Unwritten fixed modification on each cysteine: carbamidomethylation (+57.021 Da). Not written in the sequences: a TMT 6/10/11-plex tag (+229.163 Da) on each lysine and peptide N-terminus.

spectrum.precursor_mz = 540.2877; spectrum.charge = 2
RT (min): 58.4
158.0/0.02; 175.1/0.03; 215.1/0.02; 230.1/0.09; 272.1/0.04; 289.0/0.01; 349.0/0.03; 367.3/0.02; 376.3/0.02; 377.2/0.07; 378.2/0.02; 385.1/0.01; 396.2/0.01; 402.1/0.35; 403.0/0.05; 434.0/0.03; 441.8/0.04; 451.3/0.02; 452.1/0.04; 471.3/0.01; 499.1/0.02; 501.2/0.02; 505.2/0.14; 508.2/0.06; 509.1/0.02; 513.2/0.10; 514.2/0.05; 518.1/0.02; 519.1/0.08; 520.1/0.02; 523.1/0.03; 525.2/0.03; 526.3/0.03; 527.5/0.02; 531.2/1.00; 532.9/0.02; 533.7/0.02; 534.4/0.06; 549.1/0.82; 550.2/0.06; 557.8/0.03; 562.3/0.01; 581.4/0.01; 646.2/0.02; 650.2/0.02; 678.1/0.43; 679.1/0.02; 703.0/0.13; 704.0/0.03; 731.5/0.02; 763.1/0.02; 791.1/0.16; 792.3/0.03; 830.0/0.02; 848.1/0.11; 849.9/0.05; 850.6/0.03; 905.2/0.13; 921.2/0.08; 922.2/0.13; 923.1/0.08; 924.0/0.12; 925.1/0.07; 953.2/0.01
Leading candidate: FGDELGGR, probability 0.99
Formula: C44[13C]4H75N12[15N]O15; Explained intensity: 49%; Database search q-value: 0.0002; Protein's organism: Mus musculus; Measured neutral mass: 1078.561 Da; Stretches of unproven order: none
Marked peaks:
* 158.0 = y1-NH3
* 349.0 = a1
* 377.2 = b1
* 378.2 = b1 isotope
* 402.1 = y4
* 403.0 = y4 isotope
* 434.0 = b2
* 513.2 = y5-H2O
* 549.1 = b3
* 550.2 = b3 isotope
* 646.2 = y6
* 678.1 = b4
* 679.1 = b4 isotope
* 703.0 = y7
* 704.0 = y7 isotope
* 791.1 = b5
* 792.3 = b5 isotope
* 848.1 = b6
* 905.2 = b7

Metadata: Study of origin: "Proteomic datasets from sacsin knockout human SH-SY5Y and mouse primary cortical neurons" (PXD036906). Sample origin: Mus musculus. Digestion enzyme: trypsin. Note that fragmentation was by CID. Expect fragment mass errors of up to 0.5 m/z.